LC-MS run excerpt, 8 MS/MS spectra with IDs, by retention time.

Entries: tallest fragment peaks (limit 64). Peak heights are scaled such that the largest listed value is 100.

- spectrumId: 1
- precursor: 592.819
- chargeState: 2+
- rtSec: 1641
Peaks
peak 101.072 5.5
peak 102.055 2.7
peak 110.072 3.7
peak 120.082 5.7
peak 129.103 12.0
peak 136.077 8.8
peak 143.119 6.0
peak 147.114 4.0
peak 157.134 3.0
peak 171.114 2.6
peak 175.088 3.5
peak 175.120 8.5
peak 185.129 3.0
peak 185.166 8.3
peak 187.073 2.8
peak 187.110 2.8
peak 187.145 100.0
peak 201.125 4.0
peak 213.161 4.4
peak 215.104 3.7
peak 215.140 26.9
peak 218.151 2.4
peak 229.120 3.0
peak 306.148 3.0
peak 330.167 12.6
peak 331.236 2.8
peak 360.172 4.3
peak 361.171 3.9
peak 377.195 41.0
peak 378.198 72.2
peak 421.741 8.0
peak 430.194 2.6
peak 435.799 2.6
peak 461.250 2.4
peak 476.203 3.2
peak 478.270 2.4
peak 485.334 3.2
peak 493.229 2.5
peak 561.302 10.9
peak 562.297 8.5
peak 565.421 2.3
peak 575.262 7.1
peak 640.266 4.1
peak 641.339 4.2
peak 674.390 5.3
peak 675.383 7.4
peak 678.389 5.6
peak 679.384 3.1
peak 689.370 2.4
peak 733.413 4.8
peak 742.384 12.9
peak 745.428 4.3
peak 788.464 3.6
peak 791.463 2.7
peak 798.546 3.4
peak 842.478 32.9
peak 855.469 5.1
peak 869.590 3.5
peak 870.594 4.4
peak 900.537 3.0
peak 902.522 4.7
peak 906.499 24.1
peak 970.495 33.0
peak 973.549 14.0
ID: TIDITYM[Oxidation]IAK
Conf.: 99%
Theoretical neutral mass: 1183.6159 Da | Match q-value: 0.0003 | From protein: Outer membrane protein assembly factor BamA (bamA, A0A4P6HHS7)
Labelled peaks:
y1-H2O 129.103
Y immonium 136.077
y1 147.114
a2 187.145
y2-NH3 201.125
b2 215.140
y2 218.151
b3 330.167
y3 331.236
y4-NH3 461.250
y4 478.270
DITY internal 493.229
y5 641.339
y6-CH4SO 678.389
y6 742.384
y7 855.469
y8-CH4SO 906.499
y8 970.495

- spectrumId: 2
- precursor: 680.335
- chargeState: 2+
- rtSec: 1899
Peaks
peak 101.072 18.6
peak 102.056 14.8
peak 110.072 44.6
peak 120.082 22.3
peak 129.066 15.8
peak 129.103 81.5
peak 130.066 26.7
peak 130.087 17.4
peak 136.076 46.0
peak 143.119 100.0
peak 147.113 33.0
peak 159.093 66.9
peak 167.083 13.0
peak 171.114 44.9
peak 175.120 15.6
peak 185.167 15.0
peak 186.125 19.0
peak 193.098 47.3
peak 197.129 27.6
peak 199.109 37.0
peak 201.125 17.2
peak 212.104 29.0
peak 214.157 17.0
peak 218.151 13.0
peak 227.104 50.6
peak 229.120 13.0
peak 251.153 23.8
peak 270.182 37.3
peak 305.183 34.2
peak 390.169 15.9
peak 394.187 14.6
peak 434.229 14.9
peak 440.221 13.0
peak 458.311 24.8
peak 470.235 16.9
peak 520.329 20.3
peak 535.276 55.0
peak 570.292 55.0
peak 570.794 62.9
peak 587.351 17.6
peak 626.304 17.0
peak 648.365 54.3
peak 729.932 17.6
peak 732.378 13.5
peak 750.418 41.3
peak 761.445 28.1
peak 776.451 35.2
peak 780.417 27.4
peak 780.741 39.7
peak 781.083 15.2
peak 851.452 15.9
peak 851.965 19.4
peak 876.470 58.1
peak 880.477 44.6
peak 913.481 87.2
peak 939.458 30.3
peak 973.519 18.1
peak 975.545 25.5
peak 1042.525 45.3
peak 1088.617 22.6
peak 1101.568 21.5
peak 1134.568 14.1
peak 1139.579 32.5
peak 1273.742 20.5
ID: GYPEYYEGILR
Conf.: 99%
Theoretical neutral mass: 1358.6507 Da | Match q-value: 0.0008 | From protein: Chemotaxis protein (C3Y92_11830, A0A4P6HL56)
Labelled peaks:
E immonium 102.056
Y immonium 136.076
y1 175.120
a2 193.098
YPE internal 390.169
y4 458.311
y9++ 570.292
y9++ M+1 570.794
y5 587.351
y6 750.418
y7 913.481
y8 1042.525
y9 1139.579
Another precursor seems to contribute: GIVIHGAQWGDEGKGKIVDLLTESAK, 4+, precursor 681.13. Ions: y1 147.113, b2 171.114, y2 218.151, b3 270.182, y3 305.183, y4 434.229, b5 520.329, y5 535.276, y7 761.445, y8 876.470, y9 975.545, y10 1088.617, b11 1134.568, y12 1273.742

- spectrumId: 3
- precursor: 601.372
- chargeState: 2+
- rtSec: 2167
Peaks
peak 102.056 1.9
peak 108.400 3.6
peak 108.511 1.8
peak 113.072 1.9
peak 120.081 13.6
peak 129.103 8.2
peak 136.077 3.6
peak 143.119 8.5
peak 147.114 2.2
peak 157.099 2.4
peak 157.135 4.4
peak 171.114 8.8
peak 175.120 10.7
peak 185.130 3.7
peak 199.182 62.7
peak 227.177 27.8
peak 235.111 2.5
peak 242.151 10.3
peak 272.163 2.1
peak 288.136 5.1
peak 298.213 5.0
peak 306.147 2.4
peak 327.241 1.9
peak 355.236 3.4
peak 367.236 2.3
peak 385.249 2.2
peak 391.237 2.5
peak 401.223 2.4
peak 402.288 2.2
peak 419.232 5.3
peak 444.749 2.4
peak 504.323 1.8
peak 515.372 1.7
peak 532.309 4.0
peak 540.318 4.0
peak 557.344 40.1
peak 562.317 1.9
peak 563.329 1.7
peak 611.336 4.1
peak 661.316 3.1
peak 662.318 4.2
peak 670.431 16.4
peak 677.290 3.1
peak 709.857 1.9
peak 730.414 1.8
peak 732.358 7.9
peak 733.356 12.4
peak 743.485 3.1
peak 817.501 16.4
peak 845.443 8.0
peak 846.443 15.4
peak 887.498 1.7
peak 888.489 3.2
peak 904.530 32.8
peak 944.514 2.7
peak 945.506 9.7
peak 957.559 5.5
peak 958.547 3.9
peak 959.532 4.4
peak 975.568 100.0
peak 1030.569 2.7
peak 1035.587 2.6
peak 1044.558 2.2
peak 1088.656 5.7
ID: IIASFLPTAIR
Conf.: 99%
Theoretical neutral mass: 1200.7230 Da | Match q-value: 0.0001 | From protein: Alcohol dehydrogenase (C3Y92_16320, A0A4V0YR64)
Labelled peaks:
F immonium 120.081
IA-CO internal 157.135
y1 175.120
IA internal 185.130
a2 199.182
b2 227.177
SF internal 235.111
IAS internal 272.163
ASF-H2O internal 288.136
b3 298.213
ASF internal 306.147
b4-H2O 367.236
b4 385.249
IASF internal 419.232
a5 504.323
b5 532.309
y5-NH3 540.318
y5 557.344
y6 670.431
y7 817.501
y8-NH3 887.498
y8 904.530
y9-H2O 957.559
y9-NH3 958.547
y9 975.568
y10 1088.656
Another precursor seems to contribute: GLAILAEELDR, 2+, precursor 600.34. Ions: b2 171.114, b3 242.151, b4 355.236, y5 661.316, y6 732.358, y7 845.443

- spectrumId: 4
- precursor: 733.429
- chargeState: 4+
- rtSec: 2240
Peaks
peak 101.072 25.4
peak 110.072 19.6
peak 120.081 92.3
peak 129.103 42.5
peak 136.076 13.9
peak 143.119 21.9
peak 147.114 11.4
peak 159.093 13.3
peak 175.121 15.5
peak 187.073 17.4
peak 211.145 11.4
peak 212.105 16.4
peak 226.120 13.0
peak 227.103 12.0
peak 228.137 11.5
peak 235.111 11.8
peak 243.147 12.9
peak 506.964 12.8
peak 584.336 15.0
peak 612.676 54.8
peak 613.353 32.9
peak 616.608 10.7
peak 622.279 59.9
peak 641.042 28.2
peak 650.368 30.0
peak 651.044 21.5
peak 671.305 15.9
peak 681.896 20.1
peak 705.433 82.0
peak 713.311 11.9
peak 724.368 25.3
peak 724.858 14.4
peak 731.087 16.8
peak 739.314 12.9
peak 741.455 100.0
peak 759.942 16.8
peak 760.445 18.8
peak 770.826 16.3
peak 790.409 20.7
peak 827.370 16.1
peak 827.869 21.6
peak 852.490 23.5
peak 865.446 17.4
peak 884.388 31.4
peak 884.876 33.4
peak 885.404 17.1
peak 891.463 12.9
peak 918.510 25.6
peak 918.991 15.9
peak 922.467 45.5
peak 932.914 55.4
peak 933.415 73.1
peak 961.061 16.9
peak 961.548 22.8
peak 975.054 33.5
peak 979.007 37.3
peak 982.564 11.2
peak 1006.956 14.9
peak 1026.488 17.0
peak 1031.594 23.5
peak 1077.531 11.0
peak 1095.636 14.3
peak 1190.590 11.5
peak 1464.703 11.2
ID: VAGHVQLRPGPLHVGPYGLLQPIVDAVK
Conf.: 90%
Theoretical neutral mass: 2929.6654 Da | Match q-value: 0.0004 | From protein: NADH-quinone oxidoreductase subunit H (nuoH, A0A4V0YQZ7)
Labelled peaks:
Q immonium 101.072
H immonium 110.072
y1-H2O 129.103
Y immonium 136.076
a2 143.119
y1 147.114
b3 228.137
b15+++ 506.964
b18+++ 612.676
b19+++ 650.368
b13++ 681.896
y7 741.455
b15++ 759.942
b15++ M+1 760.445
y8-NH3 852.490
b18++ 918.510
b19++ 975.054
b20++ 1031.594
b21++ 1095.636

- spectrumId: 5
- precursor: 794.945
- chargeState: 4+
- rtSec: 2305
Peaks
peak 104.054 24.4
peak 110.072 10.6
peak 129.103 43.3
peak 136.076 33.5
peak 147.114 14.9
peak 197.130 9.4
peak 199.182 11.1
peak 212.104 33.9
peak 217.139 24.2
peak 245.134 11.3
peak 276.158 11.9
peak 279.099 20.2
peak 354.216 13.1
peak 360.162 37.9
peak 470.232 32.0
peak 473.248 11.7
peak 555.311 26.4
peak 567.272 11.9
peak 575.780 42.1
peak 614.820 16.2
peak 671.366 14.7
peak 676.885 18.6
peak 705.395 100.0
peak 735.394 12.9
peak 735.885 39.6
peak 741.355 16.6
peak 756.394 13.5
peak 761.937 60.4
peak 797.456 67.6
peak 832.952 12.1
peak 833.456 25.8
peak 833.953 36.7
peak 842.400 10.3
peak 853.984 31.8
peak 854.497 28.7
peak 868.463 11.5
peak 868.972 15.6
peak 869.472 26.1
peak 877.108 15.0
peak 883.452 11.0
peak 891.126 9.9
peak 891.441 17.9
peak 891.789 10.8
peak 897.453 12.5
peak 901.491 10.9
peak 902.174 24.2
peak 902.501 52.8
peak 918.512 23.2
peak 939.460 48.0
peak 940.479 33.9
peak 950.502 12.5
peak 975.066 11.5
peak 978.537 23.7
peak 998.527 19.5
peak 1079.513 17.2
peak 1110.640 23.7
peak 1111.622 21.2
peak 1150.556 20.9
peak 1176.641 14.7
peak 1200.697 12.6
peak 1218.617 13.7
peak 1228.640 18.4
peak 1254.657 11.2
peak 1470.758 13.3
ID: MLDLPQKTTAELELALGGGKPPRELLEEK
Conf.: 90%
Theoretical neutral mass: 3175.7163 Da | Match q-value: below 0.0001 | From protein: Glycosyltransferase family 1 protein (C3Y92_14530, A0A4P6HMC7)
Labelled peaks:
M immonium 104.054
y1-H2O 129.103
y1 147.114
a2 217.139
b2 245.134
y2 276.158
PQK internal 354.216
b3 360.162
b4 473.248
b11++ 614.820
b12++ 671.366
y12++ 676.885
y13++ 705.395
b13++ 735.885
y14++ 761.937
y15++ 797.456
y25+++ 902.174
y25+++ M+1 902.501
y17++ 918.512
y18++ 975.066
b11 1228.640
b13 1470.758

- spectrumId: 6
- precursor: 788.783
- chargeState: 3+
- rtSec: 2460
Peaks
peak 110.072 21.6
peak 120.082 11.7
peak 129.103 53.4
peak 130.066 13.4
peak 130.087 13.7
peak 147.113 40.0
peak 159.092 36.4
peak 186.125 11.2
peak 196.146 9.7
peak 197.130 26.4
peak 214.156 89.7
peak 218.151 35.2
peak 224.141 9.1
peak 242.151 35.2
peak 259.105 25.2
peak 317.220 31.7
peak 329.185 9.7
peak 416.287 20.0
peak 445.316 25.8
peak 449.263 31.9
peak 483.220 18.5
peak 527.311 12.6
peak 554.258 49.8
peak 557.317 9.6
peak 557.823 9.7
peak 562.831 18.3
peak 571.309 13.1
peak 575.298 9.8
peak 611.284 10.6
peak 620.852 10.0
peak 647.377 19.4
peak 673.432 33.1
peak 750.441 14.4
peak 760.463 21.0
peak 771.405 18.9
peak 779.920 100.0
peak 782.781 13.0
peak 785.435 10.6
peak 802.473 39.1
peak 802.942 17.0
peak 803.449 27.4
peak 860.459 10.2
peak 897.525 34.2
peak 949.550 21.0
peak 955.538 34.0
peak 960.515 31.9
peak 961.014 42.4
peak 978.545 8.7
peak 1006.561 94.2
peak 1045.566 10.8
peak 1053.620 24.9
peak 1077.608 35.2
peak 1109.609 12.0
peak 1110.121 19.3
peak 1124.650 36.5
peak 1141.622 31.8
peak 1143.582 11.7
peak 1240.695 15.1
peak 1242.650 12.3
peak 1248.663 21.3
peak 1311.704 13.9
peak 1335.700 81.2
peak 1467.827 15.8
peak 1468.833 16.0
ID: DFGVRPLIGWVAGVHLSDLGKK
Conf.: 99%
Theoretical neutral mass: 2363.3114 Da | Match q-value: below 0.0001 | From protein: Uncharacterized protein (C3Y92_01315, A0A4P6HLI5)
Labelled peaks:
H immonium 110.072
F immonium 120.082
y1-H2O 129.103
y1-NH3 130.087
y1 147.113
W immonium 159.092
y4 445.316
y8++ 449.263
y10++ 527.311
y11++ 562.831
b10++ 571.309
b5 575.298
b11++ 620.852
y6 647.377
y21+++ 750.441
y7 760.463
parent-H2O+++ 782.781
b7 785.435
b15++ 802.942
b15++ M+1 803.449
y8 897.525
b9 955.538
b18++ 960.515
b18++ M+1 961.014
b20++ 1045.566
y10 1053.620
b21++ 1109.609
y11 1124.650
b10 1141.622
b11 1240.695
b14 1467.827
b14 M+1 1468.833
Another precursor seems to contribute: QISGNAGFEGSIVVAK, 2+, precursor 788.93. Ions: y2 218.151, b2 242.151, y3 317.220, b3 329.185, y4 416.287, y7 673.432, y8 802.473, y10 1006.561, y11 1077.608, y13 1248.663, y14 1335.700

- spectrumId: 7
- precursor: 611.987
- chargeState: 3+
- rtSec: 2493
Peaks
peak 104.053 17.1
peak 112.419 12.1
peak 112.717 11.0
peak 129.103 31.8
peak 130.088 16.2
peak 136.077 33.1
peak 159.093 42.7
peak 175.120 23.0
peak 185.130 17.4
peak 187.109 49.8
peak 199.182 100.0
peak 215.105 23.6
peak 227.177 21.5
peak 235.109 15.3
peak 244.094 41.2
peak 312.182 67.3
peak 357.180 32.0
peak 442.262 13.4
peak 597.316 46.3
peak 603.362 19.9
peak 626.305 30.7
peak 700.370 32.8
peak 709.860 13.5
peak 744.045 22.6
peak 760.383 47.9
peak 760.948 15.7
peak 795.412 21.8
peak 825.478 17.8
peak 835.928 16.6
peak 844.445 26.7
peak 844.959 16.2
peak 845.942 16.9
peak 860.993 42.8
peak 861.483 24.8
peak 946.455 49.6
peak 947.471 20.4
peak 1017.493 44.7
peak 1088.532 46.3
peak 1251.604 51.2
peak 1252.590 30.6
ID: LLDAGIYAAWYGLDHR
Conf.: 99%
Theoretical neutral mass: 1832.9210 Da | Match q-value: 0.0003 | From protein: N-acetyl-gamma-glutamyl-phosphate reductase (argC, A0A4P6HQL1)
Labelled peaks:
Y immonium 136.077
W immonium 159.093
y1 175.120
a2 199.182
b2 227.177
YA internal 235.109
DAG internal 244.094
y2 312.182
LDAG internal 357.180
y5 597.316
y10++ 626.305
y6 760.383
y7 946.455
y8 1017.493
y9 1088.532
y10 1251.604

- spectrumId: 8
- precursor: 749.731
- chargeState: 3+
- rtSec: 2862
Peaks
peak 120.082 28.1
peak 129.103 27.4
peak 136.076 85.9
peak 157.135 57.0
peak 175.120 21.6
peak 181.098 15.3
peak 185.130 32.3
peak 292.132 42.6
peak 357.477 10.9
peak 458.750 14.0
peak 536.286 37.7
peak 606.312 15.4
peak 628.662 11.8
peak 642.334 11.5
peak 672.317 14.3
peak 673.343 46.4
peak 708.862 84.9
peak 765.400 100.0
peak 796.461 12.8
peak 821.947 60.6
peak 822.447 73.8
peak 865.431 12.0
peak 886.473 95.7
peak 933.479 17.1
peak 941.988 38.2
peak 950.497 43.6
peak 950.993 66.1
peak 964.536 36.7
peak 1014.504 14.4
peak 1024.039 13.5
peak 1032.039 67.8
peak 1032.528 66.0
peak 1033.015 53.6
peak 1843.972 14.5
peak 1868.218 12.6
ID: AIYQELLAAAATDVERDELR
Conf.: 90%
Theoretical neutral mass: 2246.1543 Da | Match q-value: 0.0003 | From protein: Tetratricopeptide repeat protein (C3Y92_10360, A0A4P6HLN1)
Labelled peaks:
Y immonium 136.076
a2 157.135
y1 175.120
b2 185.130
YQ internal 292.132
y7++ 458.750
y12++ 673.343
y13++ 708.862
y14++ 765.400
y15++ 821.947
y15++ M+1 822.447
y16++ 886.473
y17-NH3++ 941.988
y17++ 950.497
y17++ M+1 950.993
y18++ 1032.039

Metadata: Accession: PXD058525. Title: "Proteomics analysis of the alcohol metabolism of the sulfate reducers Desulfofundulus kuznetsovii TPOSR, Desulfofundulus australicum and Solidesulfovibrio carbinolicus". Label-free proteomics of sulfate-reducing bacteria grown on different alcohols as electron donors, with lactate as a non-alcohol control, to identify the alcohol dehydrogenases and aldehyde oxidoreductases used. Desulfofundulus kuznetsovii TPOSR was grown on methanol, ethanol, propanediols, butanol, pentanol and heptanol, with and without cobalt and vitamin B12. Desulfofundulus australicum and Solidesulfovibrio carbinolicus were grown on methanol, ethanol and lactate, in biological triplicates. Mid-exponential cells pelleted, sonicated, reduced (DTT), urea-denatured, acrylamide-alkylated, protein aggregation capture on magnetic beads, on-bead trypsin digestion, C8 cleanup; label-free nLC-MS/MS on Orbitrap Exploris 480. Sample conditions: material: cells; genotype: wild type; treatment: electron donor: methanol; dose: 20 mM; medium: sulfate basal medium with cobalt and vitamin B12; time: mid-exponential phase. Protein digestion was performed with trypsin. Spectra from Orbitrap Exploris 480, fragmentation method HCD.